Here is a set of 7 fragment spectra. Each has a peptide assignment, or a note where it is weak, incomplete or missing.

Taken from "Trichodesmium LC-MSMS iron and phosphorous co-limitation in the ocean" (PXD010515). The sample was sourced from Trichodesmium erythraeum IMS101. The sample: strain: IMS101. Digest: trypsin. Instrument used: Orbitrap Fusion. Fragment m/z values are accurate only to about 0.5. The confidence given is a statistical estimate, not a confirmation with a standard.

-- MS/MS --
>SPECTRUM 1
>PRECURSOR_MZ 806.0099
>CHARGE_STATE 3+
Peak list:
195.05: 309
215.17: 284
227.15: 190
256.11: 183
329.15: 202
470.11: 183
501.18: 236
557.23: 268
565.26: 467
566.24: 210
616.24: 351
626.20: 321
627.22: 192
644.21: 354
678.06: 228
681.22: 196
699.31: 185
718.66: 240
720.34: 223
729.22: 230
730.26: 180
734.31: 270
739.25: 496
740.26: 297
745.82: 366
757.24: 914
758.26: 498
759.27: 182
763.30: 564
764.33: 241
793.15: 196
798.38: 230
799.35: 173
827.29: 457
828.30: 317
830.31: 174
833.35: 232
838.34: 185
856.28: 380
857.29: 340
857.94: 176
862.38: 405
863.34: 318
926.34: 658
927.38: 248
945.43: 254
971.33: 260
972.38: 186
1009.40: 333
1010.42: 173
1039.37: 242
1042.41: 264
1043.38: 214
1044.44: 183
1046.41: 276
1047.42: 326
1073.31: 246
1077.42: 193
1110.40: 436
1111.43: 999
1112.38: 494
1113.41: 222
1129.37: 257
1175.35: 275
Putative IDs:
* GHDC(cam)SSIVDASLTM(diox)VMDGDM(ox)VK | 40%
* GHDC(cam)SSIVDASLTMVM(diox)DGDM(ox)VK | 40%
* GHDC(cam)SSIVDASLTM(diox)VM(ox)DGDMVK | 10%
Positional isomers that this scan does not fully resolve.
Assigned peaks (best match):
m/z 195.05: b2
m/z 470.11: b4
m/z 557.23: b5
m/z 565.26: y5
m/z 566.24: y5 iso1
m/z 626.20: b6-H2O
m/z 644.21: b6 or y11 2+
m/z 739.25: b7-H2O
m/z 740.26: b7-H2O iso1
m/z 757.24: b7
m/z 758.26: b7 iso1
m/z 830.31: y15 2+
m/z 838.34: b8-H2O
m/z 856.28: b8
m/z 926.34: b17 2+
m/z 971.33: b9
m/z 972.38: b9 iso1
m/z 1042.41: b10
m/z 1043.38: b10 iso1
m/z 1073.31: y9
m/z 1111.43: y20 2+
m/z 1129.37: b11

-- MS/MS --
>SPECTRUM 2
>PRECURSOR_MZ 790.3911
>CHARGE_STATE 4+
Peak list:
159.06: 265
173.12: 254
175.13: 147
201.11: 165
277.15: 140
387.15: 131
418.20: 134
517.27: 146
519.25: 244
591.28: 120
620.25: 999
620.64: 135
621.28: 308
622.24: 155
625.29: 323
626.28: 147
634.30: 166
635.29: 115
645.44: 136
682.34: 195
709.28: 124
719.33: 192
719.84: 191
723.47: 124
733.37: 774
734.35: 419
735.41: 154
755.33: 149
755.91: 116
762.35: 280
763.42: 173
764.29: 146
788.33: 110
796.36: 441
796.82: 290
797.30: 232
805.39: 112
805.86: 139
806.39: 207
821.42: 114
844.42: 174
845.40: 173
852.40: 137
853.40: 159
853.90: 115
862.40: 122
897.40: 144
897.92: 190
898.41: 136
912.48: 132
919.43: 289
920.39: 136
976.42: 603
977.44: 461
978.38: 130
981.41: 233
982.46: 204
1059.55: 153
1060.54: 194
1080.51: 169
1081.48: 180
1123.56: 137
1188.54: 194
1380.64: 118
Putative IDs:
* LM(diox)HGHAVTIGMSLGATLALEM(ox)GWITTNER | 65%
* LMHGHAVTIGM(diox)SLGATLALEM(ox)GWITTNER | 20%
* something else | 15%
Positional isomers that this scan does not fully resolve.
Assigned peaks (best match):
m/z 159.06: imm. W
m/z 175.13: y1
m/z 277.15: b2
m/z 418.20: y3
m/z 519.25: y4
m/z 620.25: y5
m/z 634.30: b12 2+
m/z 719.33: b14 2+
m/z 733.37: y6
m/z 734.35: y6 iso1
m/z 755.33: b15 2+
m/z 796.36: b16-H2O 2+
m/z 805.86: b16 2+
m/z 862.40: b17 2+ or b8-NH3
m/z 897.92: b18 2+
m/z 919.43: y7
m/z 920.39: y7 iso1
m/z 976.42: y8
m/z 977.44: y8 iso1
m/z 1123.56: y9
m/z 1380.64: b13

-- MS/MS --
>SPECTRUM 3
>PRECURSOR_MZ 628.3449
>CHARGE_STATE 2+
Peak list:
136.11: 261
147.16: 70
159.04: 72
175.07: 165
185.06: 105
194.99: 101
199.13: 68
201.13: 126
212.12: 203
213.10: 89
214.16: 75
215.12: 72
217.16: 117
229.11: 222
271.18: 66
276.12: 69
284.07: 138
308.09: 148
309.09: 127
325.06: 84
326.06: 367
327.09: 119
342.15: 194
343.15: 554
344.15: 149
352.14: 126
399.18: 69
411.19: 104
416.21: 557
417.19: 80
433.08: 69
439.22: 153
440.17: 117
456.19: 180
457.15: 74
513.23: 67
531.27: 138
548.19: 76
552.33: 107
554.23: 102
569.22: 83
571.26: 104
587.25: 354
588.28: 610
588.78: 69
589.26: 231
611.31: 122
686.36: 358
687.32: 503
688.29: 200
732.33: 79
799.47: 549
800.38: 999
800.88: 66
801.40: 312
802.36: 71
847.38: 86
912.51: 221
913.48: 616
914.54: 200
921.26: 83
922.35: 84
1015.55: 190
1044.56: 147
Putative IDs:
* NPMILVGN(deam)GALR | 98%
Chemical formula: C54H94N16O16S; Theoretical neutral mass: 1254.6754 Da; Cleavages seen: 8 of 11
Assigned peaks:
m/z 175.07: y1
m/z 194.99: b2-NH3
m/z 212.12: b2
m/z 271.18: y2-NH3
m/z 325.06: b3-H2O
m/z 326.06: b3-NH3
m/z 342.15: y3-NH3
m/z 343.15: b3
m/z 399.18: y4-NH3
m/z 416.21: y4
m/z 417.19: y4 iso1
m/z 439.22: b4-NH3
m/z 456.19: b4
m/z 513.23: y5-H2O
m/z 531.27: y5
m/z 552.33: b5-NH3
m/z 569.22: b5
m/z 571.26: y6-NH3 or y11 2+
m/z 588.28: y6
m/z 687.32: y7
m/z 688.29: y7 iso1
m/z 800.38: y8
m/z 913.48: y9
m/z 914.54: y9 iso1
m/z 1044.56: y10

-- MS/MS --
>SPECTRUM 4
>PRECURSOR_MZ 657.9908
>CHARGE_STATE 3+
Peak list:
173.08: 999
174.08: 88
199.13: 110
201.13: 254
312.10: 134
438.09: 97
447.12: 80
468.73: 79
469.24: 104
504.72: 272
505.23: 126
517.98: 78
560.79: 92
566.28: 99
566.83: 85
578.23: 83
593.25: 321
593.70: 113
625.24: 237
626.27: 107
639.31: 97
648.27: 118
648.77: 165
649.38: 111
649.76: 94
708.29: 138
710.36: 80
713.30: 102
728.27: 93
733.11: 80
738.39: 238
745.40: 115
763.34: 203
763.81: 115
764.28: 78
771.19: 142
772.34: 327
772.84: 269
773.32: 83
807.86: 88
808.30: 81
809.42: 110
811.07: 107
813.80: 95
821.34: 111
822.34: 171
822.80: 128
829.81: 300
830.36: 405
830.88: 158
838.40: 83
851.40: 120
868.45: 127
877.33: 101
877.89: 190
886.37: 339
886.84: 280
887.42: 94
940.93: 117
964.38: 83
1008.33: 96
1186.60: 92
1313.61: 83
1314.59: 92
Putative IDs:
* SLLDTEPVDLLIGNSYGK plus a calcium ion in place of two protons (+37.947 Da), site not determined | 40%
* something else | 60%
Assigned peaks:
m/z 173.08: a2
m/z 201.13: b2
m/z 504.72: b9 2+
m/z 625.24: y6
m/z 626.27: y6 iso1
m/z 738.39: y7
m/z 772.34: y14 2+
m/z 830.36: y15 2+
m/z 851.40: y8
m/z 886.37: y16 2+
m/z 964.38: y9
m/z 1008.33: b9
m/z 1313.61: y12

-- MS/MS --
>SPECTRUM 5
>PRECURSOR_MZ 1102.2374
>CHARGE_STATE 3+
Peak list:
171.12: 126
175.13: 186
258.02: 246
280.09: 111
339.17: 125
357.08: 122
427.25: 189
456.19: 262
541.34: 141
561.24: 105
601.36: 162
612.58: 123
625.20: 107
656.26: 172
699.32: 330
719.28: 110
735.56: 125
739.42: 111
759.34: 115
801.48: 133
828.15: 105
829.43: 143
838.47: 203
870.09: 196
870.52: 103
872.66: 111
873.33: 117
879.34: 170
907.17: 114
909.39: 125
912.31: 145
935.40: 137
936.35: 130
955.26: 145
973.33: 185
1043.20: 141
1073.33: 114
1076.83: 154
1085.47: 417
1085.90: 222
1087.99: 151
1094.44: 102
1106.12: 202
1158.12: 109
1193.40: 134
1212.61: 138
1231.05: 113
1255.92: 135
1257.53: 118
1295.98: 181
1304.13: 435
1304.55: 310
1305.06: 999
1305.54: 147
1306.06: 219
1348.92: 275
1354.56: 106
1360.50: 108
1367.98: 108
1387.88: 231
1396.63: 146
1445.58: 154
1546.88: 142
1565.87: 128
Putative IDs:
* VVEQLKPLLDKGDMIIDGGNSLYEDTERR at M+1 | 90%
Chemical formula: C142H235N39O49S; Theoretical neutral mass: 3302.6817 Da; Cleavages seen: 8 of 28
Assigned peaks:
m/z 171.12: a2
m/z 175.13: y1
m/z 456.19: b4
m/z 541.34: y8 2+ or a5
m/z 561.24: y4
m/z 699.32: y12 2+
m/z 935.40: y16 2+
m/z 1085.47: y19 2+
m/z 1255.92: y22 2+
m/z 1304.13: y23 2+
m/z 1396.63: y12

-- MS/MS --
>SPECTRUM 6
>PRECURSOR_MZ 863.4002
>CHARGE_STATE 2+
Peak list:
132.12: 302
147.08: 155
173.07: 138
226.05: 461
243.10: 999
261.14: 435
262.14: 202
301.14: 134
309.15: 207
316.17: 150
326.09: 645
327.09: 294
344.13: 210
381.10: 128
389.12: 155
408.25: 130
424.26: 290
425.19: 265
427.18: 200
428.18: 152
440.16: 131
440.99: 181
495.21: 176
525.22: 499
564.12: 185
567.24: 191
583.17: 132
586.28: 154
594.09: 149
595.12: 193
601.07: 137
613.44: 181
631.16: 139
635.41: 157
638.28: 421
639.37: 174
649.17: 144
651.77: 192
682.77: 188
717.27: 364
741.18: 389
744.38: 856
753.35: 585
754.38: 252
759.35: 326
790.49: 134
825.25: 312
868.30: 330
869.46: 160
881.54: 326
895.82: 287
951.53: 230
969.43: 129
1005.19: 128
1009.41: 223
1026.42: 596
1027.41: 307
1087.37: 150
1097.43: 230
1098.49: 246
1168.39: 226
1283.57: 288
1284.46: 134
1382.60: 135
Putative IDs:
* NQTVDAAGTN(deam)DITYNK | 95%
Chemical formula: C71H112N20O30; Theoretical neutral mass: 1724.7853 Da; Cleavages seen: 14 of 15
Assigned peaks:
m/z 147.08: y1
m/z 226.05: b2-NH3
m/z 243.10: b2
m/z 261.14: y2
m/z 316.17: a3
m/z 326.09: b3-H2O
m/z 344.13: b3
m/z 424.26: y3
m/z 525.22: y4
m/z 638.28: y5
m/z 639.37: y5 iso1
m/z 753.35: y6
m/z 754.38: y6 iso1
m/z 868.30: y7
m/z 869.46: y7 iso1
m/z 969.43: y8
m/z 1009.41: y9-NH3
m/z 1026.42: y9
m/z 1027.41: y9 iso1
m/z 1097.43: y10
m/z 1168.39: y11
m/z 1283.57: y12
m/z 1284.46: y12 iso1
m/z 1382.60: y13

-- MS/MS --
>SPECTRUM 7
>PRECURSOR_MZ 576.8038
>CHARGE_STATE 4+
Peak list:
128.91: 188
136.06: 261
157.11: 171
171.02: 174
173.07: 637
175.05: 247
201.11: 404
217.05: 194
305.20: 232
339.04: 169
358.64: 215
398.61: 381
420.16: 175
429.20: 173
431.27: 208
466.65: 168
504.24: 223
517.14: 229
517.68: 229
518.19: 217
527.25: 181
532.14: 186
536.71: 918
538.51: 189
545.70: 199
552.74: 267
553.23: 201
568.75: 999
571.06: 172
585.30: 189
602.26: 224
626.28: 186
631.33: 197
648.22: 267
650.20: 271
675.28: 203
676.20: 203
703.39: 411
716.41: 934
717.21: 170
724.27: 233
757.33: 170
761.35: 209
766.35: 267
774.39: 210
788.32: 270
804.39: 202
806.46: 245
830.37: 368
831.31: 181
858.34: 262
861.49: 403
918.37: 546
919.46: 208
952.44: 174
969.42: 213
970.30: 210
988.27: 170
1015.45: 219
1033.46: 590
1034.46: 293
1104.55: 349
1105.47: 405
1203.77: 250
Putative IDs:
* ISIN(deam)KDNTTIVADGGTAEEVKK | 65%
* ISINKDN(deam)TTIVADGGTAEEVKK | 30%
Positional isomers that this scan does not fully resolve.
Assigned peaks (best match):
m/z 173.07: a2
m/z 201.11: b2
m/z 429.20: b4
m/z 431.27: y8 2+
m/z 552.74: y11 2+
m/z 602.26: y12 2+
m/z 626.28: y18 3+
m/z 703.39: y6
m/z 804.39: y7
m/z 861.49: y8
m/z 918.37: y9
m/z 919.46: y9 iso1
m/z 1015.45: b20 2+ or y10-H2O
m/z 1033.46: y10
m/z 1034.46: y10 iso1
m/z 1104.55: y11